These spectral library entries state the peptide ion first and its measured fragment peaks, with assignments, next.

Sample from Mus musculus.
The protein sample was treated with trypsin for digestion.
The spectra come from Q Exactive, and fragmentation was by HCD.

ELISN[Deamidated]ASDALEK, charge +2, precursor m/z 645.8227
101.071	9	?
101.107	5	imm. K
102.055	8	a1
105.066	23	?
110.071	13	?
116.941	5	?
120.080	29	?
129.065	7	?
129.102	34	y1-H2O
130.085	16	y1-NH3
133.043	5	?
136.075	21	?
147.112	22	y1
159.091	8	?
171.111	7	?
173.128	5	IS-CO internal
175.118	10	?
181.060	10	?
183.112	5	IS-H2O internal
185.128	5	AL internal
197.128	20	?
199.070	7	?
199.179	8	?
201.122	15	IS internal
202.107	6	?
204.559	82	?
204.571	19	?
211.142	5	?
215.138	100	a2
216.097	39	?
225.122	17	b2-H2O
226.117	5	?
226.154	6	?
229.117	5	?
243.133	74	b2
244.164	12	?
249.160	6	?
258.143	9	y2-H2O
260.196	7	?
266.112	5	?
274.102	9	SN[Deamidated]A internal
276.154	7	y2
300.153	5	DAL internal
302.888	9	?
310.211	6	?
315.164	7	?
338.206	5	b3-H2O
389.238	10	y3
460.274	13	y4
469.174	5	?
510.159	5	?
571.306	18	?
575.299	8	y5
613.684	8	?
622.693	7	?
632.281	5	?
662.335	25	y6
708.263	5	?
733.371	26	y7
848.396	36	y8
903.427	7	?
917.412	8	y9-H2O
935.428	78	y9
1048.510	22	y10
Confidence: 0.99